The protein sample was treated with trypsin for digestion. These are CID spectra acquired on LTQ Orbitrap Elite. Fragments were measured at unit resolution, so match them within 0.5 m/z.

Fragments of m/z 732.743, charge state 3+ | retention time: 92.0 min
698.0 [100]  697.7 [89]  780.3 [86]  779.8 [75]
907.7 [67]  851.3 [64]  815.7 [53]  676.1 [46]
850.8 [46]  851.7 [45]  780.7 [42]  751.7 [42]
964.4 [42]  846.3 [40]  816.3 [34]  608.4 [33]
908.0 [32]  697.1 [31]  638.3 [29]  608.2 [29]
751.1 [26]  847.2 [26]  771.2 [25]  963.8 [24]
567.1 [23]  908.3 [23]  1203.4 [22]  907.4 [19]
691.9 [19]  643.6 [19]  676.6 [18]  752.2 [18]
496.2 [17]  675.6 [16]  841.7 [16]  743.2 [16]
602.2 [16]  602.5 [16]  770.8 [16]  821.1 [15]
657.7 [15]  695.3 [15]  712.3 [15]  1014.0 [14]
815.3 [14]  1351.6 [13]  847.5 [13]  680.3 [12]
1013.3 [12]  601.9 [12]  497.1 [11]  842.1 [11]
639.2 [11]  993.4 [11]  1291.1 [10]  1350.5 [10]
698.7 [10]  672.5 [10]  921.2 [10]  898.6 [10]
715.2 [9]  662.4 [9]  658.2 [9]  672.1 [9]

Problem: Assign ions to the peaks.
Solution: 846.3 (y8), 993.4 (y9 +F), 643.6 (y12++ +GHV), 672.5 (y13++ +G), 751.7 (y15++ +GT), 780.3 (y16++ +G), 815.7 (y17++ +A), 851.3 (y18++ +A), 907.7 (y19++ +L), 964.4 (y20++ +L), 496.2 (b5), 567.1 (b6 +A), 638.3 (b7 +A), 695.3 (b8 +G), 1203.4 (b14), 602.2 (b14++), 1350.5 (b15 +F), 675.6 (b15++), 639.2 (b7 iso1), 847.2 (y8 iso1)

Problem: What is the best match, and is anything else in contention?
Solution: GIVLLAAGGTGGHVFPAEALAFK
Estimated confidence: almost certain